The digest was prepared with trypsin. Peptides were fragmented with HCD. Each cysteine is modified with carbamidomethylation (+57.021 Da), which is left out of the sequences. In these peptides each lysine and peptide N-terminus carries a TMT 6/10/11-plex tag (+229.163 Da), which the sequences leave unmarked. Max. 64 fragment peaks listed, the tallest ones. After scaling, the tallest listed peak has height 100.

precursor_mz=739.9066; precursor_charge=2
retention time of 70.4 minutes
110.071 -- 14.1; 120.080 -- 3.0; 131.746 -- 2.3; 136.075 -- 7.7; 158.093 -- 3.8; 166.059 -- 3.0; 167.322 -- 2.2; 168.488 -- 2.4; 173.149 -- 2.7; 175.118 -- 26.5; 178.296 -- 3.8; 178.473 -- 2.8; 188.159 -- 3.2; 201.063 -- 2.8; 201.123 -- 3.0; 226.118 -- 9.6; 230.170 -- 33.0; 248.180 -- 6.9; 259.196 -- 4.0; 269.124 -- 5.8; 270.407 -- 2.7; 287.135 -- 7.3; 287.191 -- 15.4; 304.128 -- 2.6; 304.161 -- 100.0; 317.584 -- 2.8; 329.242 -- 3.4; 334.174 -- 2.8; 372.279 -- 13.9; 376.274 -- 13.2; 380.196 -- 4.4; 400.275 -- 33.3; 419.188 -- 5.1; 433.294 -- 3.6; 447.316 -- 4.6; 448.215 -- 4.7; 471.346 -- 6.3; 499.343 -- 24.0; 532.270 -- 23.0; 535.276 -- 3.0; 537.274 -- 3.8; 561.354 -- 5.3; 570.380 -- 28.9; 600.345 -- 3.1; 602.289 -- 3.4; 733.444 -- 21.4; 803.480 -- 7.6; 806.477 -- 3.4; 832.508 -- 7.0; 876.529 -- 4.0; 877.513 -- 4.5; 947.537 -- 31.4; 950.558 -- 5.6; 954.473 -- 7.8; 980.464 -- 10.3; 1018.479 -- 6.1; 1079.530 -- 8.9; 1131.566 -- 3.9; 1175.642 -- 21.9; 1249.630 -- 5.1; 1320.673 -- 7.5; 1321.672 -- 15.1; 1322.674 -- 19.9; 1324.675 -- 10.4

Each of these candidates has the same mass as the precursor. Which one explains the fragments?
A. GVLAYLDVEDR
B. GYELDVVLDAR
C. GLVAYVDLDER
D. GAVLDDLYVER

GLVAYVDLDER, listed as C. The b and y ions that match come to 7 for A, 2 for B, 14 for C and 5 for D.

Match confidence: very high
Annotation:
* 304.161 = y2
* 400.275 = b2
* 230.170 = cleaved tag
* 947.537 = b7
* 570.380 = b4
* 175.118 = y1
* 499.343 = b3
* 532.270 = y4
* 1175.642 = b9
* 733.444 = b5
* 287.191 = b1
* 372.279 = a2
* 980.464 = y8
* 1079.530 = y9
* 136.075 = imm. Y
* 287.135 = y2-NH3
* 832.508 = b6
* 471.346 = a3
* 419.188 = y3
* 259.196 = a1
* 158.093 = y1-NH3
* 334.174 = internal-VAY